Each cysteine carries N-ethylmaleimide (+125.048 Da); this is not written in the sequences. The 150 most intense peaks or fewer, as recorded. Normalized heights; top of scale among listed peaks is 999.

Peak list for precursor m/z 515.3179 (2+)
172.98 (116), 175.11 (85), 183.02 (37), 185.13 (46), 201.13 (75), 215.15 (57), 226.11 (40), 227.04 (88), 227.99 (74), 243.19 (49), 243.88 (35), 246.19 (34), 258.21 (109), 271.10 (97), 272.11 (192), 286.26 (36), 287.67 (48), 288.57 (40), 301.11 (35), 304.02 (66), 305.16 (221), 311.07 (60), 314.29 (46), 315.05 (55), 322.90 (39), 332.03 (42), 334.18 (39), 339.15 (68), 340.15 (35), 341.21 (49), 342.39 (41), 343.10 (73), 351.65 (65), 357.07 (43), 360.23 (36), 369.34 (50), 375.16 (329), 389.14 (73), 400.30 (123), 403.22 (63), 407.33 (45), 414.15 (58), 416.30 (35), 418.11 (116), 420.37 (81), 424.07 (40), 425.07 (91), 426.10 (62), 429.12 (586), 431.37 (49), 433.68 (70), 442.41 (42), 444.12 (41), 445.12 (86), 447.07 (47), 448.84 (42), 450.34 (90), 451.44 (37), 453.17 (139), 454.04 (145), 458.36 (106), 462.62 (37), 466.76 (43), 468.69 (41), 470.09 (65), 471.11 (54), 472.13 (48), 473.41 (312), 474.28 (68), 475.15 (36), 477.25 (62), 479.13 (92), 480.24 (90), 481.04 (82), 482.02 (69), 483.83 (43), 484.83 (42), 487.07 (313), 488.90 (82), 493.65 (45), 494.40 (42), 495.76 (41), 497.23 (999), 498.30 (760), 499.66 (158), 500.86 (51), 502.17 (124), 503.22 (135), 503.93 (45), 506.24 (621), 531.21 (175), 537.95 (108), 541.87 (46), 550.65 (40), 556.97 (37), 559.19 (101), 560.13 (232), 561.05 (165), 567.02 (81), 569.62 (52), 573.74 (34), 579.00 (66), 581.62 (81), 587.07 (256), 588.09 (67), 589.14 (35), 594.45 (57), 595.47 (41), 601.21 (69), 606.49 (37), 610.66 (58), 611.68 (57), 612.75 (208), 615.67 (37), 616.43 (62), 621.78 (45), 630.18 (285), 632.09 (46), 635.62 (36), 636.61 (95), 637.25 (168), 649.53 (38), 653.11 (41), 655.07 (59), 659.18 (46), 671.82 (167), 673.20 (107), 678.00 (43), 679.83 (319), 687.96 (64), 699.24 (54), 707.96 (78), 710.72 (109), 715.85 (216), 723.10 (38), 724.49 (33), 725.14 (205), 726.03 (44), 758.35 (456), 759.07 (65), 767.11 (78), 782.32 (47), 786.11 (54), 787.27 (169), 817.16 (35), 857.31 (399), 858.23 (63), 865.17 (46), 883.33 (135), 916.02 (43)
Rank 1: TAVQVIIGTK (99%)
Modified residues: none
Calculated mass: 1028.6230 Da
Precursor mass error: -1.7 ppm
Intensity explained: 23%
Residues whose order the peaks leave open: T1-A2
What each peak is: 305.16: y3, 418.11: y4, 531.21: y5, 630.18: y6, 758.35: y7, 857.31: y8, 429.12: y8^2, 172.98: b2, 272.11: b3, 400.30: b4, 782.32: b8, 883.33: b9, 506.24: prec-H2O^2, 858.23: y8 13C

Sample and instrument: Proteins were proteolysed with trypsin. Acquired on Orbitrap Fusion Lumos with CID. Fragment masses are of low resolution, good to about 0.5 m/z.